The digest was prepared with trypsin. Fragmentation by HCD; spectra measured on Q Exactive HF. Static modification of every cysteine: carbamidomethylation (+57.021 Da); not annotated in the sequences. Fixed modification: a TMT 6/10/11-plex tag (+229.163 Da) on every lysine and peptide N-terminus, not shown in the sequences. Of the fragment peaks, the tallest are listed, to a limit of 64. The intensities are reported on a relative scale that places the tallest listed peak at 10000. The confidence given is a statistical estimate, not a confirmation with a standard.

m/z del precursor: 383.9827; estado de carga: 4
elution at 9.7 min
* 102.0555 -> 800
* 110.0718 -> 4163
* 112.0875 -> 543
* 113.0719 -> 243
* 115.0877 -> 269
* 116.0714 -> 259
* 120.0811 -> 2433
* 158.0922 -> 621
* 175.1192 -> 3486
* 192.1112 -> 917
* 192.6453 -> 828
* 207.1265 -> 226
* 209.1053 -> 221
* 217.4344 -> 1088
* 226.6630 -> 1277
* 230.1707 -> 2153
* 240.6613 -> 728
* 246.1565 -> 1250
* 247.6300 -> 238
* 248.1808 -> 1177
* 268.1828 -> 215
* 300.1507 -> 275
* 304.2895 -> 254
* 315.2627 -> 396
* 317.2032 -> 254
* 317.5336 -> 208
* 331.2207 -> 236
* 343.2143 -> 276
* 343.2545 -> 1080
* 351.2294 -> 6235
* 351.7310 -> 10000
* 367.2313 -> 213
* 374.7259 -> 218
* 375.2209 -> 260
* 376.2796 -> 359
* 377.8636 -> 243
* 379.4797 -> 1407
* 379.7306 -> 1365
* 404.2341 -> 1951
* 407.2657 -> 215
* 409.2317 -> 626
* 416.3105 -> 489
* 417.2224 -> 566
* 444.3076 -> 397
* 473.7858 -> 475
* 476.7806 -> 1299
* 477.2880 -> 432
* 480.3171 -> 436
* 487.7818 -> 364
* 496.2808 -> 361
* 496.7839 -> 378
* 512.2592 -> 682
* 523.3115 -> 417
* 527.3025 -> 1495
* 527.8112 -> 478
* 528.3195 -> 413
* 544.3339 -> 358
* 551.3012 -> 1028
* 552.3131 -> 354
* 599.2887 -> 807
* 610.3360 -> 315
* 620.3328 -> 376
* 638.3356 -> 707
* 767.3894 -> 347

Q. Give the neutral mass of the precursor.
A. Result 1531.902 Da; calc: (m/z − 1.00728) × 4.

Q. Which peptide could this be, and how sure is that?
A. IHTGEKPHR
Match confidence: near certain

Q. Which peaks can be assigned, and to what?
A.
* 102.06 = immonium E
* 110.07 = immonium H
* 112.09 = immonium R-NH3
* 158.09 = y1-NH3+
* 175.12 = y1+
* 230.17 = whole tag
* 240.66 = b2++
* 315.26 = a1+
* 343.25 = b1+
* 379.48 = precursor-H2O++++
* 379.73 = precursor-H2O++++ isotope
* 409.23 = y3+
* 476.78 = y6++
* 480.32 = b2+
* 527.30 = y7++
* 544.33 = internal GEK